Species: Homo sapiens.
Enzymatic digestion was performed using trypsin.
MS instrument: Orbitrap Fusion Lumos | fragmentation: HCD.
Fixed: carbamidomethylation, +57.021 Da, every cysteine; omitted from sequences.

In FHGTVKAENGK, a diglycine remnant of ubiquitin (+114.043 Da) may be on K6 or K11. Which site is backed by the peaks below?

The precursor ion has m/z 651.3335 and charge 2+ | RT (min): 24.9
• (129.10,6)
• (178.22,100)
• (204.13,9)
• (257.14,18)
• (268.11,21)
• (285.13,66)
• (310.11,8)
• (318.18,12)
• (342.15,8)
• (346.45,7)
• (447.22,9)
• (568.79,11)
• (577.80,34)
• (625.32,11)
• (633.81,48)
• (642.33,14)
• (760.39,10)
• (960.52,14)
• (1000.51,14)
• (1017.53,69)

The fragment evidence, y2 at 204.13 and y4 at 447.22, agrees with K6 but not with K11. K6 carries the modification: FHGTVK[GG]AENGK.

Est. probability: 99%
Assigned peaks: y1-H2O = 129.10; y2 = 204.13; a2 = 257.14; b2 = 285.13; y3 = 318.18; b3 = 342.15; y4 = 447.22; y10-H2O++ = 568.79; y10++ = 577.80; parent-H2O++ = 642.33; y6 = 760.39; y9-NH3 = 1000.51; y9 = 1017.53